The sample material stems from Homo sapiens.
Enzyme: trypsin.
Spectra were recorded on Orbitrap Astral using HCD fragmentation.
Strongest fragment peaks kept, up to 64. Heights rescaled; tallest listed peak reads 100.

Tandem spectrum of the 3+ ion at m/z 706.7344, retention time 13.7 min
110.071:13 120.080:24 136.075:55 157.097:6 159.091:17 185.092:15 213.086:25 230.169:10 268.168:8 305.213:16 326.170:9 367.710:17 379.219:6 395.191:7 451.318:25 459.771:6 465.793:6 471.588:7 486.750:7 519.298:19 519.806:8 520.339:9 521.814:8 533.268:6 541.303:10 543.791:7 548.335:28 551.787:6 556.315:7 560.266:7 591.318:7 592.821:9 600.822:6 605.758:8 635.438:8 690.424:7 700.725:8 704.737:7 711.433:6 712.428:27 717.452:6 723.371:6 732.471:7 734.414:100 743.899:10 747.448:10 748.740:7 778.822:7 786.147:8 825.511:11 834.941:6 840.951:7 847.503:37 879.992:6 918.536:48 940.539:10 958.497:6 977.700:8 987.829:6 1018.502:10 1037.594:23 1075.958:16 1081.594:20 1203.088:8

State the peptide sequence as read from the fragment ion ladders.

Precursor m/z = 706.7344, charge = 3+, neutral mass = 2117.181 Da.

Reading the y ions from the C-terminus, with water plus a proton (19.018) as the start:
y1 451.318: +432.300 = K(+304.21)
y3 712.428: +261.110 = possibly F + N (order not shown)
y4 825.511: +113.083 = L/I
y5 940.539: +115.028 = D
y6 1037.594: +97.055 = P
Last y ion to MH+: 1080.59 = unidentified residues

b fragments, read from the N-terminus, starting with one proton (1.007):
b? 548.335: +547.328 = possibly G + W, or R + S, after taking off the terminal +304.21 (order not shown)
b? 734.414: +186.079 = W
b? 847.503: +113.089 = L/I
b? 918.536: +71.033 = A
b? 1081.594: +163.058 = Y

So far the sequence reads [547.328]WLAYPDL[261.110]K(tmtpro), with masses in place of the unread parts. Leu and Ile weigh the same, so both are written L.

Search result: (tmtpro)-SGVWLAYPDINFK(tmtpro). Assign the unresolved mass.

The gap of 547.328 is (tmtpro)-SGV, calculated 547.329.
The gap of 261.110 is NF, calculated 261.111.
The whole peptide comes to 2117.181 Da, against 2117.181 measured.

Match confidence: 0.99
What each peak is: 734.414 = b4 | 136.075 = imm. Y | 918.536 = b6 | 847.503 = b5 | 548.335 = b3 | 712.428 = y3 | 451.318 = y1 | 213.086 = internal PD | 120.080 = imm. F | 1037.594 = y6 | 1081.594 = b7 | 519.298 = y6^2 | 159.091 = imm. W | 305.213 = cleaved tag | 185.092 = internal PD-CO | 825.511 = y4 | 940.539 = y5 | 326.170 = internal PDI | 520.339 = a3 | 700.725 = precursor-H2O^3 | 157.097 = internal GV